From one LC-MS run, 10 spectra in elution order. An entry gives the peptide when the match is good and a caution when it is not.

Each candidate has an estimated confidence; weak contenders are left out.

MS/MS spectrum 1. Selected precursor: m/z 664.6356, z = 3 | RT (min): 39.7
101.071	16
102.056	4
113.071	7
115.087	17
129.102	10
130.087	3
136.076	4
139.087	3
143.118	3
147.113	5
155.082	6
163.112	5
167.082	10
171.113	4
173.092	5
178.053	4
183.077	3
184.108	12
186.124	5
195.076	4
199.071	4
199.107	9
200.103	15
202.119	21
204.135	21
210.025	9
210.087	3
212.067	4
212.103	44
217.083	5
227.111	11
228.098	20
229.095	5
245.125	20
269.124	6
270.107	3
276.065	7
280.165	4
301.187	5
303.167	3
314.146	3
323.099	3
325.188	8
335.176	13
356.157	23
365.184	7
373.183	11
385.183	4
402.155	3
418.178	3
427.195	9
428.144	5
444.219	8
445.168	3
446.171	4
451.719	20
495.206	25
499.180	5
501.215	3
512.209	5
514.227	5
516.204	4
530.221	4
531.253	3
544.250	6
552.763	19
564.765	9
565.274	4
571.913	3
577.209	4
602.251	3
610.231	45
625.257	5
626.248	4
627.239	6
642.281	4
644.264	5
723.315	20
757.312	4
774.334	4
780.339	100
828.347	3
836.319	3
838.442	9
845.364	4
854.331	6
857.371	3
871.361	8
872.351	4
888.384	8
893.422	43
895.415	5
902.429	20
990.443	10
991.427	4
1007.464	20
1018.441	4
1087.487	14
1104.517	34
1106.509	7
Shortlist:
- SR[Deamidated]QASENNPNLGIDC[Carbamidomethyl]MGK | fairly confident, 90%
Chemical formula: C78H130N26O31S2
Error: +0.7 ppm
Neutral mass: 1990.885 Da
Matched peaks: 147.113 is y1; 204.135 is y2; 335.176 is y3; 495.206 is y4; 610.231 is y5; 723.315 is y6; 780.339 is y7; 893.422 is y8; 1007.464 is y9; 1104.517 is y10; 552.763 is y10++; 245.125 is b2; 373.183 is b3; 444.219 is b4; 531.253 is b5; 774.334 is b7; 888.384 is b8; 129.102 is y1-H2O; 130.087 is y1-NH3; 186.124 is y2-H2O; 990.443 is y9-NH3; 1087.487 is y10-NH3; 544.250 is y10-NH3++; 227.111 is b2-H2O; 228.098 is b2-NH3; 356.157 is b3-NH3; 427.195 is b4-NH3; 514.227 is b5-NH3; 642.281 is b6-H2O; 757.312 is b7-NH3; 871.361 is b8-NH3; 143.118 is internal-LG-CO; 171.113 is internal-LG; 184.108 is internal-NP-CO; 199.071 is internal-SE-H2O; 200.103 is internal-QA; 212.103 is internal-NP; 217.083 is internal-SE; 229.095 is internal-NN; 276.065 is internal-DC[Carbamidomethyl]; 325.188 is internal-PNL; 445.168 is internal-SENN; 446.171 is internal-GIDC[Carbamidomethyl]; 101.071 is immonium Q; 102.056 is immonium E

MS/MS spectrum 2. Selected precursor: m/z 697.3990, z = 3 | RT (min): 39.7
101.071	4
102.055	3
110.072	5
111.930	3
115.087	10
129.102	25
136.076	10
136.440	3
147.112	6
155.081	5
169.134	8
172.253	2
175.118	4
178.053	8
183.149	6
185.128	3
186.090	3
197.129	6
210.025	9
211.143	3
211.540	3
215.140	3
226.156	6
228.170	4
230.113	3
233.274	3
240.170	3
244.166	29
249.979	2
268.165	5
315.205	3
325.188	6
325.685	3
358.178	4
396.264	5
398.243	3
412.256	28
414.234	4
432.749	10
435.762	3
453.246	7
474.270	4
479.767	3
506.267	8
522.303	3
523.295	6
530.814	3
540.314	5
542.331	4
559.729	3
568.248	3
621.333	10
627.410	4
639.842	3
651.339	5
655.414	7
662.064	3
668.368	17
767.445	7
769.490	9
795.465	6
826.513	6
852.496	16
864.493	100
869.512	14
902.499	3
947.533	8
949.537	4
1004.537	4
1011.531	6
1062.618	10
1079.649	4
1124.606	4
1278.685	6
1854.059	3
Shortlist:
- KLATQ[Deamidated]LRGPLM[Oxidation]PVQQPAPK | fairly confident, 90%
Chemical formula: C93H160N26O26S
Error: +1.6 ppm
Neutral mass: 2089.175 Da
Matched peaks: 147.112 is y1; 244.166 is y2; 315.205 is y3; 412.256 is y4; 540.314 is y5; 668.368 is y6; 767.445 is y7; 864.493 is y8; 432.749 is y8++; 1011.531 is y9; 506.267 is y9++; 1124.606 is y10; 1278.685 is y12; 639.842 is y12++; 869.512 is b8; 1079.649 is b10; 129.102 is y1-H2O; 226.156 is y2-H2O; 523.295 is y5-NH3; 651.339 is y6-NH3; 947.533 is y9-CH4SO; 474.270 is y9-CH4SO++; 396.264 is b4-H2O; 795.465 is b7-NH3; 398.243 is b7-NH3++; 852.496 is b8-NH3; 949.537 is b9-NH3; 1062.618 is b10-NH3; 155.081 is internal-GP; 169.134 is internal-PV-CO; 183.149 is internal-PL-CO; 185.128 is internal-LA; 197.129 is internal-PV; 211.143 is internal-PL; 268.165 is internal-GPL; 325.188 is internal-PVQ; 358.178 is internal-PLM[Oxidation]; 453.246 is internal-PVQQ; 621.333 is internal-PVQQPA; 101.071 is immonium Q

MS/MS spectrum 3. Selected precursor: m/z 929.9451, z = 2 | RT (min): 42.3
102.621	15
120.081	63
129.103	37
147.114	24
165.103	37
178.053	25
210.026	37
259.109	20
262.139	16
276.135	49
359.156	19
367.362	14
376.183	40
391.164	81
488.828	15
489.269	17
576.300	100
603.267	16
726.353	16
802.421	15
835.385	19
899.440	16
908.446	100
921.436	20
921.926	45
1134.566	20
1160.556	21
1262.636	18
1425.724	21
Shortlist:
- FQDYKDSLERSLN[Deamidated]DK | tentative, 55%
- FQDYKDSLERSLNDK selected as M+1 | doubtful, 35%
The extra dalton could be deamidation or an isotope peak.
Neutral mass: 1857.876 Da
Matched peaks, assuming the first: 147.114 is y1; 262.139 is y2; 276.135 is b2; 391.164 is b3; 129.103 is y1-H2O; 359.156 is y3-H2O; 1160.556 is y10-NH3; 726.353 is y12-NH3++; 259.109 is b2-NH3; 921.436 is precursor-NH3++; 120.081 is immonium F

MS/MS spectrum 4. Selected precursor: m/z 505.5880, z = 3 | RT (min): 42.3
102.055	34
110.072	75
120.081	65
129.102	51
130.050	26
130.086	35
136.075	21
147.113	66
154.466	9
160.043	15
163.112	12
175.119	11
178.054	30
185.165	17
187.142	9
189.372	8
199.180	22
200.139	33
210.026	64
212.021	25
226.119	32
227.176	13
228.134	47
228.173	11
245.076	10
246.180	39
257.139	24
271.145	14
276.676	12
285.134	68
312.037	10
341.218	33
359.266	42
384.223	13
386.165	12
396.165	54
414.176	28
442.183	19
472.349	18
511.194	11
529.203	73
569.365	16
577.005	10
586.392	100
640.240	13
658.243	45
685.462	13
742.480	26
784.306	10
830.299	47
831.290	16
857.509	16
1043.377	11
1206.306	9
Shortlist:
- HFEN[Deamidated]EDGVNIIVK | confident, 99%
Chemical formula: C67H103N17O23
Error: +0.6 ppm
Neutral mass: 1513.742 Da
Matched peaks: 147.113 is y1; 246.180 is y2; 359.266 is y3; 472.349 is y4; 586.392 is y5; 685.462 is y6; 742.480 is y7; 857.509 is y8; 285.134 is b2; 414.176 is b3; 529.203 is b4; 658.243 is b5; 830.299 is b7; 129.102 is y1-H2O; 130.086 is y1-NH3; 569.365 is y5-NH3; 396.165 is b3-H2O; 511.194 is b4-H2O; 640.240 is b5-H2O; 257.139 is a2; 199.180 is internal-II-CO; 200.139 is internal-NI-CO; 227.176 is internal-II; 228.134 is internal-NI; 245.076 is internal-EN[Deamidated]; 341.218 is internal-NII; 384.223 is internal-GVNI; 386.165 is internal-DGVN; 102.055 is immonium E; 110.072 is immonium H; 120.081 is immonium F

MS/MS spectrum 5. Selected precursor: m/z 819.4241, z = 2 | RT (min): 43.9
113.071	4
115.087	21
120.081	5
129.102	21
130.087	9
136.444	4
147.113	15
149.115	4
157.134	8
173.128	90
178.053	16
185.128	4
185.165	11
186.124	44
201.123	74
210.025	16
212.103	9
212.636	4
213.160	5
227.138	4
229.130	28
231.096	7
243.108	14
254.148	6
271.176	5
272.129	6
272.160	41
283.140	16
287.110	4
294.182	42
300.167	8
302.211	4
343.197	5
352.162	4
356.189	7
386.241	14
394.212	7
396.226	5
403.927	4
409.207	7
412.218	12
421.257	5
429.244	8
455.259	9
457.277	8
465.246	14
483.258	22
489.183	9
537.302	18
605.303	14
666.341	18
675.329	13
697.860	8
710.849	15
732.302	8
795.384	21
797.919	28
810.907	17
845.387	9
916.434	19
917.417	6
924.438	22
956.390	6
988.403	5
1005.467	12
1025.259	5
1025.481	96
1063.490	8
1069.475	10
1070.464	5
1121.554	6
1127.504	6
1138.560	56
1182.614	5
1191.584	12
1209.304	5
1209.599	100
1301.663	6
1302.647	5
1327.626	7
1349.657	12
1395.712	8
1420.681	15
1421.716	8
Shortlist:
- SIARAITEEEKDFK selected as M+1 | fairly confident, 90%
Chemical formula: C71H117N19O25
Neutral mass: 1636.834 Da (M+1 peak)
Matched peaks: 147.113 is y1; 294.182 is y2; 409.207 is y3; 537.302 is y4; 666.341 is y5; 795.384 is y6; 924.438 is y7; 1025.481 is y8; 1138.560 is y9; 1209.599 is y10; 605.303 is y10++; 201.123 is b2; 272.160 is b3; 129.102 is y1-H2O; 130.087 is y1-NH3; 1191.584 is y10-H2O; 254.148 is b3-H2O; 173.128 is a2; 157.134 is internal-IA-CO; 185.128 is internal-IA; 231.096 is internal-TE; 489.183 is internal-TEEE; 120.081 is immonium F

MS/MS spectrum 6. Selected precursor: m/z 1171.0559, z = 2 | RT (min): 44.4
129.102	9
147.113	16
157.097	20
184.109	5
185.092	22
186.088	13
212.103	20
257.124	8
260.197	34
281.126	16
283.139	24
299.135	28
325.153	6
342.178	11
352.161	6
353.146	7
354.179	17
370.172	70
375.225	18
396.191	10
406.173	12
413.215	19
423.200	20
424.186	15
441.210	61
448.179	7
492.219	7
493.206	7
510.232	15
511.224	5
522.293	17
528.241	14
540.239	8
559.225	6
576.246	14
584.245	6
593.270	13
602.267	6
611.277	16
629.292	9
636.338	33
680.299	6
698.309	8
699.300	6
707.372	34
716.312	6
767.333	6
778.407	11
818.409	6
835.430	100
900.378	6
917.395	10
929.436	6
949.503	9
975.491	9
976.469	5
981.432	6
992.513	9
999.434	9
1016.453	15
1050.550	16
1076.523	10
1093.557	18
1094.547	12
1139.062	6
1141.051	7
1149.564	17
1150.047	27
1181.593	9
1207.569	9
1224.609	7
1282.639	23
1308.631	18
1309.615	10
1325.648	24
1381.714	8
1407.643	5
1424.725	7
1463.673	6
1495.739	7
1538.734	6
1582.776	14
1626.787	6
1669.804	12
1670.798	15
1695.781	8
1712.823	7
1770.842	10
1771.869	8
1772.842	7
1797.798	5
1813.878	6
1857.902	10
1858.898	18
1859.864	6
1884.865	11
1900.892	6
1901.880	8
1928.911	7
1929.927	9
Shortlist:
- SPNAASTSSNVTMTR[Deamidated]GAANFDIK | fairly confident, 90%
Chemical formula: C96H157N29O37S
Error: -1.9 ppm
Neutral mass: 2340.097 Da
Matched peaks: 147.113 is y1; 260.197 is y2; 375.225 is y3; 522.293 is y4; 636.338 is y5; 707.372 is y6; 778.407 is y7; 835.430 is y8; 992.513 is y9; 1093.557 is y10; 1224.609 is y11; 1325.648 is y12; 1424.725 is y13; 1712.823 is y16; 1813.878 is y17; 1900.892 is y18; 185.092 is b2; 299.135 is b3; 370.172 is b4; 441.210 is b5; 528.241 is b6; 629.292 is b7; 716.312 is b8; 917.395 is b10; 1016.453 is b11; 129.102 is y1-H2O; 818.409 is y8-NH3; 975.491 is y9-NH3; 1076.523 is y10-NH3; 1207.569 is y11-NH3; 1308.631 is y12-NH3; 1695.781 is y16-NH3; 281.126 is b3-H2O; 352.161 is b4-H2O; 353.146 is b4-NH3; 423.200 is b5-H2O; 424.186 is b5-NH3; 510.232 is b6-H2O; 611.277 is b7-H2O; 698.309 is b8-H2O; 699.300 is b8-NH3; 900.378 is b10-NH3; 999.434 is b11-NH3; 157.097 is a2; 342.178 is a4; 413.215 is a5; 184.109 is internal-PN-CO; 186.088 is internal-NA; 212.103 is internal-PN; 257.124 is internal-NAA; 283.139 is internal-PNA; 354.179 is internal-PNAA; 448.179 is internal-ANFD; 1901.880 is y18 13C

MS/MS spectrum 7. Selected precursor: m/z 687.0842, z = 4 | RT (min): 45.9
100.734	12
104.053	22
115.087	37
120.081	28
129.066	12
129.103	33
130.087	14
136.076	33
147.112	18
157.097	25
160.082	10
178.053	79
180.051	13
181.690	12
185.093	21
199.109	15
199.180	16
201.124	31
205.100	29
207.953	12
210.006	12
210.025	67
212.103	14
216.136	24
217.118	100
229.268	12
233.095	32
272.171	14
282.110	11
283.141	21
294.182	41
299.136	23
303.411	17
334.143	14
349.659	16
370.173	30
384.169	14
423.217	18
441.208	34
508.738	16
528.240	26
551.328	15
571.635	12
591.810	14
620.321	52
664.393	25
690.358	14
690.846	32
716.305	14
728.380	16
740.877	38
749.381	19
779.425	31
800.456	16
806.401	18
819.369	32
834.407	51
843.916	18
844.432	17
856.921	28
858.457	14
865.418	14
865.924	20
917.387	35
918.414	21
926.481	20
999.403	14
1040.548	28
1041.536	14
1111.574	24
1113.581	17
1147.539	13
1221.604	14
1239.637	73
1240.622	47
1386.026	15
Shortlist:
- SPNAASTSSNVTMTR[Deamidated]GAANFDIKEFK | confident, 99%
Chemical formula: C116H185N33O42S
Error: +0.0 ppm
Neutral mass: 2744.308 Da
Matched peaks: 147.112 is y1; 294.182 is y2; 423.217 is y3; 551.328 is y4; 664.393 is y5; 779.425 is y6; 926.481 is y7; 1040.548 is y8; 1111.574 is y9; 591.810 is y10++; 1239.637 is y11; 620.321 is y11++; 749.381 is y13++; 865.418 is y15++; 185.093 is b2; 299.136 is b3; 370.173 is b4; 441.208 is b5; 528.240 is b6; 917.387 is b10; 129.103 is y1-H2O; 130.087 is y1-NH3; 1221.604 is y11-H2O; 690.358 is y12-NH3++; 740.877 is y13-NH3++; 806.401 is y14-NH3++; 856.921 is y15-NH3++; 282.110 is b3-NH3; 157.097 is a2; 129.066 is internal-GA; 201.124 is internal-VT; 205.100 is internal-TM-CO; 212.103 is internal-PN; 233.095 is internal-TM; 283.141 is internal-PNA; 334.143 is internal-TMT; 104.053 is immonium M; 120.081 is immonium F; 865.924 is y15++ 13C

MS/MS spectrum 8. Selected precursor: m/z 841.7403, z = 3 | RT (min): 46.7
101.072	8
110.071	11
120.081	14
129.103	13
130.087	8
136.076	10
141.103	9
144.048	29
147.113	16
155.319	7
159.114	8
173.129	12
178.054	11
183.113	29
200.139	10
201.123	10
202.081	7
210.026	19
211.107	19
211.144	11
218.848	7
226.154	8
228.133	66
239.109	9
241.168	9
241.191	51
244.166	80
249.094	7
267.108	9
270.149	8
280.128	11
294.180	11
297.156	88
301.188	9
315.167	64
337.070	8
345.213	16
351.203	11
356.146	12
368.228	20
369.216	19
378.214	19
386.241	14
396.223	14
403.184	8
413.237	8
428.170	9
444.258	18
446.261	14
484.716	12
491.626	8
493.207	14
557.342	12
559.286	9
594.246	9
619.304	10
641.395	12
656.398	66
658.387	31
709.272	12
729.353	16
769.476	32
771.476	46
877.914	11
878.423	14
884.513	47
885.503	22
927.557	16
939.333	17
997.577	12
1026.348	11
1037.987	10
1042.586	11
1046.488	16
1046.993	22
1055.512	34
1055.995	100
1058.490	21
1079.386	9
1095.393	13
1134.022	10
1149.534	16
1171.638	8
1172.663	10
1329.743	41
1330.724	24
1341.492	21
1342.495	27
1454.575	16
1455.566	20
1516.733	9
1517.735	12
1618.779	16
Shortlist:
- LNSVPEEHTDDN[Deamidated]SSIDLPLTTPK | fairly confident, 95%
Chemical formula: C107H171N27O43
Error: -1.3 ppm
Neutral mass: 2522.199 Da
Matched peaks: 147.113 is y1; 244.166 is y2; 345.213 is y3; 446.261 is y4; 656.398 is y6; 769.476 is y7; 884.513 is y8; 997.577 is y9; 1171.638 is y11; 1516.733 is y14; 877.914 is y16++; 1055.512 is y19++; 228.133 is b2; 315.167 is b3; 129.103 is y1-H2O; 130.087 is y1-NH3; 226.154 is y2-H2O; 1046.488 is y19-H2O++; 1046.993 is y19-NH3++; 211.107 is b2-NH3; 297.156 is b3-H2O; 396.223 is b4-H2O; 200.139 is a2; 356.146 is internal-PEE; 403.184 is internal-N[Deamidated]SSI; 413.237 is internal-PLTT; 493.207 is internal-PEEH; 110.071 is immonium H; 878.423 is y16++ 13C; 1517.735 is y14 13C

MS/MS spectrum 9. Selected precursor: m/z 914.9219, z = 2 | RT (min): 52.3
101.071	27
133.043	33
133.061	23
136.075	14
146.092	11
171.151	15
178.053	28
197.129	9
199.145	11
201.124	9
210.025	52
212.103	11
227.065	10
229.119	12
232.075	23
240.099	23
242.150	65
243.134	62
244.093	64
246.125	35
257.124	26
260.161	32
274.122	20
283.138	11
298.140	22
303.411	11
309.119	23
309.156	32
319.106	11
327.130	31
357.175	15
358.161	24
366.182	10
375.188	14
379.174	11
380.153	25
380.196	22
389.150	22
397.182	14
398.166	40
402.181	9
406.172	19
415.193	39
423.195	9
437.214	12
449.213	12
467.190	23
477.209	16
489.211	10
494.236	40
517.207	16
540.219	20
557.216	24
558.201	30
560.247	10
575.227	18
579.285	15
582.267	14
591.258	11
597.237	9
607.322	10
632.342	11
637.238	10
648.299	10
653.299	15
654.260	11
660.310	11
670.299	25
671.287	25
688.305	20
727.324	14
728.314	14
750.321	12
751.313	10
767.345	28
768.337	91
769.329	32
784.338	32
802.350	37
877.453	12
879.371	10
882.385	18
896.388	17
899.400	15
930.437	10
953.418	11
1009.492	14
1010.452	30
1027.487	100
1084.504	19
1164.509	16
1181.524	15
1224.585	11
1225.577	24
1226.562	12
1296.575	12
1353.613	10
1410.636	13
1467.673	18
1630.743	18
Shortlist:
- QQSAC[Carbamidomethyl]IGGPPNAC[Carbamidomethyl]LDQL | confident, 99%
Chemical formula: C74H121N23O27S2
Error: +2.7 ppm
Protein match: Signal transducer and activator of transcription 1-alpha/beta (STAT1, P42224)
Neutral mass: 1827.829 Da
Matched peaks: 260.161 is y2; 375.188 is y3; 648.299 is y5; 930.437 is y8; 1027.487 is y9; 1084.504 is y10; 257.124 is b2; 415.193 is b4; 575.227 is b5; 688.305 is b6; 802.350 is b8; 899.400 is b9; 1181.524 is b12; 242.150 is y2-H2O; 243.134 is y2-NH3; 357.175 is y3-H2O; 358.161 is y3-NH3; 1009.492 is y9-H2O; 1010.452 is y9-NH3; 1467.673 is y14-H2O; 240.099 is b2-NH3; 327.130 is b3-NH3; 397.182 is b4-H2O; 398.166 is b4-NH3; 557.216 is b5-H2O; 558.201 is b5-NH3; 670.299 is b6-H2O; 671.287 is b6-NH3; 727.324 is b7-H2O; 728.314 is b7-NH3; 784.338 is b8-H2O; 882.385 is b9-NH3; 1164.509 is b12-NH3; 101.071 is a1; 660.310 is a6; 212.103 is internal-GGP; 283.138 is internal-PNA; 309.156 is internal-PPN; 319.106 is internal-SAC[Carbamidomethyl]; 389.150 is internal-C[Carbamidomethyl]LD; 402.181 is internal-AC[Carbamidomethyl]IG; 517.207 is internal-C[Carbamidomethyl]LDQ; 540.219 is internal-PPNAC[Carbamidomethyl]; 133.043 is immonium C(cam)

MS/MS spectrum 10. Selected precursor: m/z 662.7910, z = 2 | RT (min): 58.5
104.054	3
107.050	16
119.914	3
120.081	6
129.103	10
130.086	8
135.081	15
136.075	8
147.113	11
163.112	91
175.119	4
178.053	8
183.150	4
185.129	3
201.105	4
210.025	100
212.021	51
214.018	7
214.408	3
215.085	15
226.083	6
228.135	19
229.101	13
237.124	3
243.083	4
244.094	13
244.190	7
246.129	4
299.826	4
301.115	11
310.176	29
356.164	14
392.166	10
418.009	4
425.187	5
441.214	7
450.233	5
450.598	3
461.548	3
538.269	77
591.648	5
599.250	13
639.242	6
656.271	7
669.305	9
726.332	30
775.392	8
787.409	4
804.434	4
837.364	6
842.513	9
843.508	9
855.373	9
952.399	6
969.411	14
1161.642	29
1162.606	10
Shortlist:
- C[Pyro-carbamidomethyl]VLNEGMPMYK | leaning, 75%
Neutral mass: 1323.567 Da
Matched peaks: 147.113 is y1; 310.176 is y2; 441.214 is y3; 538.269 is y4; 669.305 is y5; 726.332 is y6; 855.373 is y7; 969.411 is y8; 243.083 is b2; 356.164 is b3; 599.250 is b5; 656.271 is b6; 129.103 is y1-H2O; 130.086 is y1-NH3; 837.364 is y7-H2O; 952.399 is y8-NH3; 639.242 is b6-NH3; 215.085 is a2; 301.115 is internal-NEG; 392.166 is internal-PMY; 104.054 is immonium M; 136.075 is immonium Y

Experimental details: Digested with trypsin. Acquisition: HCD on Q Exactive.